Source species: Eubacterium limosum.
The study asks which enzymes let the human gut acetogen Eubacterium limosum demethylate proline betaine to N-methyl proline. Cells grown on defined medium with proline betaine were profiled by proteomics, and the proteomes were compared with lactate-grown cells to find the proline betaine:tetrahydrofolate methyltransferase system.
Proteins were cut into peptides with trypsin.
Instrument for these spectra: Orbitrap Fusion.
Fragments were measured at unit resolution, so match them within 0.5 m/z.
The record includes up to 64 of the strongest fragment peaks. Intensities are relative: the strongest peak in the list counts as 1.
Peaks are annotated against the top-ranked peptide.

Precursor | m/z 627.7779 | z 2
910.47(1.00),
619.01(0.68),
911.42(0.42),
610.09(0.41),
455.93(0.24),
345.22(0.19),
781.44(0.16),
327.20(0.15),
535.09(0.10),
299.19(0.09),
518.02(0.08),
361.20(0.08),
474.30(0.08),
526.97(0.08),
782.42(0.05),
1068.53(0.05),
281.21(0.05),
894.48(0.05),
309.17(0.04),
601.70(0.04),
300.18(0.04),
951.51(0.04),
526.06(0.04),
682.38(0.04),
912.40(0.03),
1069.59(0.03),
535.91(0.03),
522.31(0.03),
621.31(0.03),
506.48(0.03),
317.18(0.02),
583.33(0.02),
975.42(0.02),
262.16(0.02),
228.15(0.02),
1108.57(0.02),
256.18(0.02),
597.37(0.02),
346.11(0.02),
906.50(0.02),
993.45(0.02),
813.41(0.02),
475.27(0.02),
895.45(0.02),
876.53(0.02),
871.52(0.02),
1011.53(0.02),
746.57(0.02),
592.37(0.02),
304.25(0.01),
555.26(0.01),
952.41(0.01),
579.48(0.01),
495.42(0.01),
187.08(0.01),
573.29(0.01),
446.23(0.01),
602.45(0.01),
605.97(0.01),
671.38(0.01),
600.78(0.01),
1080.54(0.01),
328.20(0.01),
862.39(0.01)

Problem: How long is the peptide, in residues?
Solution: Its length is 11 residues.

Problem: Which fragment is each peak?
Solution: 262.16 -> y2 | 522.31 -> y4 | 682.38 -> y5 | 910.47 -> y7 | 455.93 -> y7++ | 506.48 -> y8++ | 1068.53 -> y9 | 535.09 -> y9++ | 345.22 -> b4 | 1108.57 -> b10 | 327.20 -> b4-H2O | 975.42 -> b9-H2O | 317.18 -> a4 | 619.01 -> prec-H2O++ | 911.42 -> y7 13C | 1069.59 -> y9 13C

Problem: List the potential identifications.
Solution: ADGTPMC[Carbamidomethyl]FLDK
Reliability: firm

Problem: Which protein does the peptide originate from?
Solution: Ribulokinase (araB, A0AAC9QUT7), residues 101 to 111.